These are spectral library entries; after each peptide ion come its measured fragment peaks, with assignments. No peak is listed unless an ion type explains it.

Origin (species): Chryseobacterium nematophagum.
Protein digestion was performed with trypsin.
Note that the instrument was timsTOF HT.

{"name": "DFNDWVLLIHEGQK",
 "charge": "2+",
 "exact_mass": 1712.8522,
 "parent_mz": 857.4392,
 "peak_list": [[461.233,2708,"y4"],[492.179,2776,"b4"],[598.295,6057,"y5"],[678.254,5250,"b5"],[711.378,6939,"y6"],[759.308,1623,"b6-H2O"],[777.320,3202,"b6"],[824.457,4715,"y7"],[890.408,1833,"b7"],[937.547,10000,"y8"],[1036.611,5241,"y9"],[1222.692,3544,"y10"],[1337.716,1388,"y11"],[1451.761,3064,"y12"]]}
Estimated confidence: 99%

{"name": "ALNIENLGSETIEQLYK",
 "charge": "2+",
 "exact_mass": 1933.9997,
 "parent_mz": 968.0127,
 "peak_list": [[299.172,2252,"b3"],[310.179,1899,"y2"],[541.294,3773,"b5"],[638.322,1748,"b6-NH3"],[655.339,3281,"b6"],[680.365,2546,"y5"],[751.399,5848,"b7-NH3"],[768.427,4036,"b7"],[894.492,2693,"y7"],[958.999,2879,"p-H2O^2"],[1006.523,6732,"y8-NH3"],[1023.533,2101,"y8"],[1110.570,2467,"y9"],[1167.587,10000,"y10"],[1523.756,2806,"y13"]]}
Estimated confidence: 99%

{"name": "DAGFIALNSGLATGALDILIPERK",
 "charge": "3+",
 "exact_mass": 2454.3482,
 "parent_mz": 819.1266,
 "peak_list": [[244.095,1102,"b3"],[391.162,4358,"b4"],[476.249,917,"a5"],[486.236,688,"b5-H2O"],[504.248,1444,"b5"],[529.309,7856,"y4"],[575.282,1377,"b6"],[755.468,1660,"y14^2"],[755.484,1580,"y6"],[784.408,801,"b8-H2O"],[868.562,2062,"y7"],[941.041,3159,"y18^2"],[983.590,1041,"y8"],[1024.114,717,"y20-H2O^2"],[1033.101,2891,"y20^2"],[1096.675,682,"y9"],[1224.728,1952,"y11"],[1396.822,2207,"y13"],[1566.915,1583,"y15"],[1767.997,7197,"y17"],[1952.126,10000,"y19"],[2065.203,6001,"y20"],[2212.282,614,"y21"],[2269.301,1102,"y22"]]}
Estimated confidence: 99%